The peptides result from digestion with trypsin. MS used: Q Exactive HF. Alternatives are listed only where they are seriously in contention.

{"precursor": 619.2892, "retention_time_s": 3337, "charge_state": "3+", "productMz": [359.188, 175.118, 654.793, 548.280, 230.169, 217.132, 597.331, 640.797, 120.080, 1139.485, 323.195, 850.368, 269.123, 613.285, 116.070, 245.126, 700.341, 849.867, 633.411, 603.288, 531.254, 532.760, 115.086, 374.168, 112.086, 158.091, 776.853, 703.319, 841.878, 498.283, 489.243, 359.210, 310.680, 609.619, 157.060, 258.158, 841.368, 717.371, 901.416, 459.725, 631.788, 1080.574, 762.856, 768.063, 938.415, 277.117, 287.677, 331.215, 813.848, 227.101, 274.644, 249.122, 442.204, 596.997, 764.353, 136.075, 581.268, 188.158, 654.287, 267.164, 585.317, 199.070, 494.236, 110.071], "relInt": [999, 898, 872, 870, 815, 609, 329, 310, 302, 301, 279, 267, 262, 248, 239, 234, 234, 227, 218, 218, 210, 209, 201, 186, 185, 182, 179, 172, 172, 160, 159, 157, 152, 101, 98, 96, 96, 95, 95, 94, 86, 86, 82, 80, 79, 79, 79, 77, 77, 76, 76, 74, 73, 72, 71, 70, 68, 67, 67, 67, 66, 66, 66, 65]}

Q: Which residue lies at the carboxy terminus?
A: R (arginine).

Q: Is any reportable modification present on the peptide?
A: Yes, the following: a TMT 6/10/11-plex tag on the N-terminus.

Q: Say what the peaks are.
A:
| m/z | ion |
|---|---|
| 175.118 | y1 |
| 548.280 | y4 |
| 274.644 | y4^2+ |
| 764.353 | y6 |
| 938.415 | y8 |
| 1139.485 | y11 |
| 359.210 | b1 |
| 258.158 | b2^2+ |
| 717.371 | b4 |
| 359.188 | b4^2+ |
| 459.725 | b7^2+ |
| 654.793 | b11^2+ |
| 703.319 | b12^2+ |
| 776.853 | b13^2+ |
| 841.368 | b14^2+ |
| 158.091 | y1-NH3 |
| 531.254 | y4-NH3 |
| 374.168 | y6-NH3^2+ |
| 498.283 | b2-NH3 |
| 585.317 | b3-NH3 |
| 700.341 | b4-NH3 |
| 901.416 | b7-NH3 |
| 494.236 | b8-H2O^2+ |
| 581.268 | b10-H2O^2+ |
| 331.215 | a1 |
| 613.285 | prec-H2O^3+ |
| 217.132 | internal-PF-CO |
| 227.101 | internal-EP |
| 245.126 | internal-PF |
| 249.122 | internal-FE-CO |
| 277.117 | internal-FE |
| 112.086 | imm(R-NH3) |
| 120.080 | imm(F) |
| 230.169 | whole tag |

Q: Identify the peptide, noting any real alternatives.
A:
- (tmt)-ERSDSGGSSSEPFER (0.99)

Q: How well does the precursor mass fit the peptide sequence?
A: The calculated m/z equals 619.2922; accordingly, the error equals -4.8 ppm.

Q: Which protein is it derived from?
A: Protein PRRC2A (Prrc2a, Q7TSC1, Mus musculus), residues 757 to 771 (not unique: other genes encoding it, 2).

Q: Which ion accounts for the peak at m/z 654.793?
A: The peak at m/z 654.793 comes from b11^2+, that is, the first 11 residues (ERSDSGGSSSE), charge 2+.

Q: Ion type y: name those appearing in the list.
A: y1, y4, y6, y8 and y11.